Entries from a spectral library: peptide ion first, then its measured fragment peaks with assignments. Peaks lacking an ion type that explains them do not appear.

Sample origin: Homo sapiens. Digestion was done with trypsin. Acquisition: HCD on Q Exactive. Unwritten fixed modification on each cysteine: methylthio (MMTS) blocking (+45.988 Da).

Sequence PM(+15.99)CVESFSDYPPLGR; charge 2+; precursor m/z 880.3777
(136.076 88) = imm Y; (175.119 9) = y1; (181.097 38) = b2-64;
(245.096 100) = b2; (394.093 36) = b3; (442.276 9) = y4;
(493.163 12) = b4; (522.305 13) = y5-17; (539.330 85) = y5;
(702.395 96) = y6; (817.406 40) = y7; (904.450 28) = y8;
(1138.549 40) = y10; (1267.608 53) = y11; (1366.671 10) = y12;
(1515.656 38) = y13
Conf.: 95%

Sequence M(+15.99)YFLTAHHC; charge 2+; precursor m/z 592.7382
(86.097 34) = imm L/I; (110.071 86) = imm H; (120.081 39) = imm F;
(136.075 14) = imm Y; (247.107 17) = b2-64; (283.110 100) = a2;
(287.062 8) = y2-18; (305.073 71) = y2; (310.150 9) = internal TAH;
(311.105 38) = b2; (394.175 22) = b3-64; (423.236 11) = internal LTAH;
(442.131 26) = y3; (447.207 7) = internal TAHH; (458.173 42) = b3;
(513.168 12) = y4; (560.738 7) = precursor-64^2+; (614.214 26) = y5;
(727.299 30) = y6; (874.365 26) = y7
Conf.: 99%

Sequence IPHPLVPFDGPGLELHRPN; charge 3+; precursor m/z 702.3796
(155.081 13) = internal GP; (183.149 45) = a2; (211.144 85) = b2;
(230.113 17) = y2; (235.119 50) = internal PH; (310.214 29) = internal PLV;
(330.193 50) = b3-18; (348.202 100) = b3; (360.155 15) = internal PFD;
(386.215 59) = y3; (417.177 11) = internal PFDG; (447.272 33) = internal HPLV;
(516.784 37) = y9^2+; (523.273 62) = y4; (537.287 14) = b10^2+;
(545.293 74) = y10^2+; (614.326 15) = b12^2+; (629.408 18) = a6;
(636.356 57) = y5; (657.410 51) = b6; (724.867 77) = y13^2+;
(748.376 22) = y6-17; (765.402 86) = y6; (918.478 18) = y8-17;
(935.506 49) = y8; (1073.589 70) = b10; (1089.582 65) = y10;
(1448.724 60) = y13
Conf.: 99%